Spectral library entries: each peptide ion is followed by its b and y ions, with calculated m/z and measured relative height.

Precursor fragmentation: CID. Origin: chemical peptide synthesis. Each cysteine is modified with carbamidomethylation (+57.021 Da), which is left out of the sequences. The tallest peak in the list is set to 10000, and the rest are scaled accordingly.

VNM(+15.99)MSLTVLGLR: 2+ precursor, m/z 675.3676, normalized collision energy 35
214.1186  762 b2+
288.2030  997 y2+
345.2245  8062 y3+
361.1540  3037 b3+
386.2580  30 y7++
429.7740  103 y8++
458.3085  8809 y4+
492.1945  1719 b4+
495.2943  150 y9++
557.3770  4355 y5+
568.8120  4729 y10++
579.2265  1087 b5+
625.8334  4246 y11++
658.4246  9912 y6+
692.3106  1361 b6+
771.5087  4866 y7+
793.3583  945 b7+
858.5407  10000 y8+
892.4267  2324 b8+
989.5812  6963 y9+
1005.5107  3486 b9+
1062.5322  828 b10+
1136.6166  2942 y10+
1175.6163  1302 b11+

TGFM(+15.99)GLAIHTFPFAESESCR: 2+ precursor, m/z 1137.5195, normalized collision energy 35
422.1816  538 y3+
453.1802  91 b4+
523.2604  26 b10++
551.2242  234 y4+
596.7946  102 b11++
615.2664  73 y10++
623.2858  408 b6+
638.2562  1450 y5+
645.3210  164 b12++
665.7902  73 y11++
694.3229  479 b7+
734.3197  283 y12++
754.3738  140 b14++
767.2988  903 y6+
807.4069  826 b8+
826.3803  417 y14++
838.3359  924 y7+
862.4111  486 b16++
911.4330  726 y16++
944.4658  1895 b9+
970.4484  196 b18++
984.9507  552 y17++
985.4044  892 y8+
1045.5135  2224 b10+
1058.4850  662 y18++
1082.4572  10000 y9+
1086.9957  470 y19++
1192.5819  2581 b11+
1229.5255  4619 y10+
1289.6348  97 b12+
1330.5732  5190 y11+
1436.7031  370 b13+
1467.6321  9116 y12+
1507.7402  260 b14+
1580.7162  2625 y13+
1636.7828  685 b15+
1651.7533  1494 y14+
1723.8148  156 b16+
1764.8374  256 y15+
1821.8589  105 y16+
1852.8574  236 b17+
1939.8895  83 b18+

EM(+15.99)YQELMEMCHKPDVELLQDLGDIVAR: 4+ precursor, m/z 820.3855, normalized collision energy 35
246.1561  273 y2+
277.0853  41 b2+
287.1714  29 y5++
315.6821  50 y6++
345.2245  991 y3+
372.2242  402 y7++
440.1486  186 b3+
458.3085  1185 y4+
493.7669  516 y9++
542.8855  243 b12+++
550.3090  296 y10++
568.2072  66 b4+
573.3355  2180 y5+
575.2364  269 b13+++
594.3316  148 y16+++
606.8510  266 y11++
613.5787  392 b14+++
630.3569  10000 y6+
640.0179  205 y17+++
646.6015  340 b15+++
671.3723  625 y12++
689.6157  800 b16+++
697.2498  311 b5+
727.3104  504 b17+++
737.0416  692 y19+++
743.4410  1172 y7+
749.7771  344 b11++
765.0051  1703 b18+++
778.4199  955 y14++
780.0558  326 y20+++
807.6913  2131 b19+++
813.8246  86 b12++
823.7360  26 y21+++
846.0336  4705 b20+++
858.4680  2883 y8+
861.4307  137 y22+++
862.3510  201 b13++
883.7283  2502 b21+++
902.7355  3511 b22+++
904.4449  470 y23+++
919.8644  296 b14++
941.0778  3269 b23+++
941.3743  3269 b7+
947.1311  97 y24+++
959.5233  185 y17++
969.3987  1763 b15++
978.7725  4641 b24+++
986.5266  2346 y9+
1001.4855  509 y25+++
1011.7953  4641 b25+++
1033.9199  939 b16++
1035.4742  1115 b26+++
1039.5386  496 y18++
1050.4973  284 y26+++
1090.4620  2903 b17++
1099.6106  484 y10+
1147.0040  3728 b18++
1169.5801  90 y20++
1201.4574  336 b9+
1211.0333  1614 b19++
1212.6947  265 y11+
1235.1003  22 y21++
1268.5468  4656 b20++
1325.0889  138 b21++
1341.7373  66 y12+
1356.1637  31 y23++
1361.4880  196 b10+
1411.1130  695 b23++
1467.6550  26 b24++
1517.1892  20 b25++
1555.8326  77 y14+
1626.6420  57 b12+
1652.8854  28 y15+

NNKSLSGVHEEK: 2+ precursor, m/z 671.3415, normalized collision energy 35
229.0931  736 b2+
276.1554  1227 y2+
351.1825  102 b7++
357.1881  1053 b3+
393.1931  284 y7++
400.7167  198 b8++
405.1980  621 y3+
444.2201  939 b4+
469.2462  609 b9++
493.2511  588 y9++
533.7675  884 b10++
542.2569  3022 y4+
557.2986  5962 y10++
557.3042  5962 b5+
598.2888  2471 b11++
614.3200  3562 y11++
641.3253  1332 y5+
644.3362  1444 b6+
698.3468  2568 y6+
701.3577  352 b7+
785.3788  4573 y7+
800.4261  1074 b8+
898.4629  4104 y8+
937.4850  1355 b9+
985.4949  10000 y9+
1066.5276  2202 b10+
1113.5898  1597 y10+
1195.5702  1199 b11+
1227.6328  68 y11+

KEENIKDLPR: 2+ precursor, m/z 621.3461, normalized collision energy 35
175.1190  283 y1+
258.1448  164 b2+
272.1717  1434 y2+
314.6925  18 y5++
371.2345  185 y6++
371.7083  185 b6++
385.2558  10000 y3+
387.1874  715 b3+
428.2560  155 y7++
429.2218  53 b7++
492.7773  1925 y8++
500.2827  3228 y4+
501.2303  1312 b4+
534.2902  206 b9++
557.2986  4856 y9++
614.3144  1205 b5+
628.3777  1680 y5+
741.4617  1560 y6+
742.4094  1971 b6+
855.5047  1941 y7+
857.4363  5464 b7+
970.5204  521 b8+
984.5472  2566 y8+
1067.5731  291 b9+
1113.5898  944 y9+

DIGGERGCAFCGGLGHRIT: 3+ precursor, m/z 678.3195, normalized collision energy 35
195.1290  27 y3++
229.1183  246 b2+
233.1496  114 y2+
263.6584  219 y4++
286.1397  82 b3+
292.1692  289 y5++
343.1612  96 b4+
343.1668  96 b7++
348.7112  264 y6++
377.2219  295 y7++
389.2507  740 y3+
405.7327  671 y8++
423.1822  92 b8++
458.7007  176 b9++
472.2038  104 b5+
485.7480  1282 y9++
526.3096  1235 y4+
559.2822  711 y10++
583.3311  4587 y5+
594.8008  668 y11++
612.2502  437 b11++
628.3049  412 b6+
640.7610  2581 b12++
669.2717  406 b13++
685.3264  62 b7+
696.4152  795 y6+
703.3268  286 y13++
725.8137  502 b14++
753.4366  1062 y7+
754.3245  718 b15++
781.3774  744 y14++
810.4581  3518 y8+
822.8539  951 b16++
845.3571  623 b8+
874.4094  784 y16++
900.9045  1687 b17++
902.9201  10000 y17++
916.3942  1588 b9+
957.4465  235 b18++
959.4622  67 y18++
970.4887  1782 y9+
1063.4625  1510 b10+
1117.5571  205 y10+
1188.5942  67 y11+
1223.4932  311 b11+
1280.5146  176 b12+
1337.5361  414 b13+
1348.6249  4 y12+
1405.6464  15 y13+
1450.6202  164 b14+
1507.6416  83 b15+
1644.7006  1 b16+

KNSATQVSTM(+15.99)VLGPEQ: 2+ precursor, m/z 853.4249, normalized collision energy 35
243.1452  45 b2+
276.1190  32 y2+
330.1772  60 b3+
373.1718  2170 y3+
401.2143  246 b4+
430.1932  4888 y4+
459.2380  20 b9++
502.2620  431 b5+
543.2773  2822 y5+
582.2899  42 b11++
630.3206  1048 b6+
642.3457  1436 y6+
667.3427  175 b13++
715.8690  292 b14++
729.3890  5474 b7+
780.3903  2505 b15++
789.3811  1077 y7+
816.4210  906 b8+
890.4288  605 y8+
917.4687  739 b9+
977.4608  4219 y9+
1064.5040  1335 b10+
1076.5293  1337 y10+
1163.5725  3760 b11+
1204.5878  616 y11+
1276.6566  10000 b12+
1305.6355  545 y12+
1333.6780  3442 b13+
1376.6726  154 y13+
1430.7308  92 b14+
1463.7046  203 y14+
1559.7734  303 b15+

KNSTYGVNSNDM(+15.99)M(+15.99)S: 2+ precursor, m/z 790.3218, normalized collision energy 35
243.1452  151 b2+
253.0853  152 y2+
330.1772  170 b3+
400.1207  944 y3+
431.2249  583 b4+
432.7141  14 b8++
476.2302  86 b9++
515.1476  1163 y4+
533.2516  487 b10++
594.2882  2382 b5+
629.1906  870 y5+
651.3097  715 b6+
664.2828  537 b12++
716.2226  2549 y6+
737.8005  6577 b13++
750.3781  10000 b7+

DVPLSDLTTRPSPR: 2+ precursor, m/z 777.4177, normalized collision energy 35
272.1717  70 y2+
312.1554  27 b3+
359.2037  34 y3+
407.7301  27 y7++
425.2395  19 b4+
456.2565  761 y4+
464.2722  1890 y8++
512.2715  85 b5+
521.7856  147 y9++
549.7931  2 b10++
565.3016  65 y10++
598.3195  12 b11++
612.3576  56 y5+
621.8437  39 y11++
627.2985  47 b6+
670.3701  1207 y12++
690.3619  56 b13++
713.4053  230 y6+
719.9042  10000 y13++
740.3825  53 b7+
814.4530  66 y7+
841.4302  12 b8+
927.5370  196 y8+
942.4778  10 b9+
1042.5640  39 y9+
1098.5790  315 b10+
1129.5961  50 y10+
1195.6317  8 b11+
1242.6801  17 y11+
1282.6637  85 b12+
1339.7328  24 y12+
1379.7166  34 b13+
1438.8013  1 y13+

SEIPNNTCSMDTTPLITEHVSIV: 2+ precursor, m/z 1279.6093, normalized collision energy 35
417.2708  22 y4+
427.2187  219 b4+
541.2617  79 b5+
554.3297  819 y5+
655.3046  250 b6+
655.3718  250 y12++
683.3723  332 y6+
756.3522  345 b7+
778.4055  83 y14++
784.4199  3152 y7+
897.5040  986 y8+
901.9368  85 y16++
916.3829  355 b8+
952.4606  50 y17++
1003.4149  400 b9+
1009.4821  400 y18++
1010.5881  114 y9+
1066.5035  319 y19++
1107.6409  10000 y10+
1121.0117  543 b20++
1134.4554  762 b10+
1164.5277  1324 b21++
1208.6885  2277 y11+
1236.0933  222 y22++
1249.4824  1161 b11+
1309.7362  2329 y12+
1350.5300  652 b12+
1424.7632  2583 y13+
1451.5778  2495 b13+
1548.6305  66 b14+
1555.8036  1059 y14+
1642.8357  1945 y15+
1661.7146  588 b15+
1774.7986  2274 b16+
1802.8663  1842 y16+
1875.8463  302 b17+
1903.9139  1324 y17+